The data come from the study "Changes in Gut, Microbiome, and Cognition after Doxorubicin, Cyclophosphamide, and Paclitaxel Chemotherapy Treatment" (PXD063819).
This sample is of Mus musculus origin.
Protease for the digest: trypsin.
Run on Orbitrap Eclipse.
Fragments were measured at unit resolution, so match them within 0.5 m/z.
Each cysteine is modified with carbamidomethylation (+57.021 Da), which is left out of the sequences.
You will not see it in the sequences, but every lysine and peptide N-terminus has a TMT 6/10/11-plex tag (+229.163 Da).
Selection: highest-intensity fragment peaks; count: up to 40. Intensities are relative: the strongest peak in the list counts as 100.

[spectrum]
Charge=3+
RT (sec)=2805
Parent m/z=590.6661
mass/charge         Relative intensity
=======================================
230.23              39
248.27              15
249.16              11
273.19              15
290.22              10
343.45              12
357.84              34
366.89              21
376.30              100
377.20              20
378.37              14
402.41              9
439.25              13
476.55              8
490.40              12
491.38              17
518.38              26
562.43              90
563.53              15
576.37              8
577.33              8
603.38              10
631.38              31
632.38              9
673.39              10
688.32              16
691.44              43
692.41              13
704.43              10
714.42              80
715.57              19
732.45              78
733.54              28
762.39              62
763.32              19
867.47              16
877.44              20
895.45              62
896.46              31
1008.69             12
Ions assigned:
376.30 y1
562.43 y2
714.42 b6-18
732.45 b6
895.45 b7
762.39 y4
691.44 y3
357.84 b6-18^2+
631.38 b5
896.46 b7 M+1
733.54 b6 M+1
518.38 b4
366.89 b6^2+
377.20 y1 M+1
877.44 b7-18
763.32 y4 M+1
715.57 b6-18 M+1
563.53 y2 M+1
439.25 b7-18^2+
692.41 y3 M+1
1008.69 b8
603.38 a5
673.39 y3-18
632.38 b5 M+1
Assignment: SSGGLTYIAEWK (99%)
Chemical formula: C76[13C]8H130N16[15N]2O23
Monoisotopic mass: 1768.9765 Da
Backbone bonds with an ion: 8 of 11
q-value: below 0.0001
Observed mass: 1768.976 Da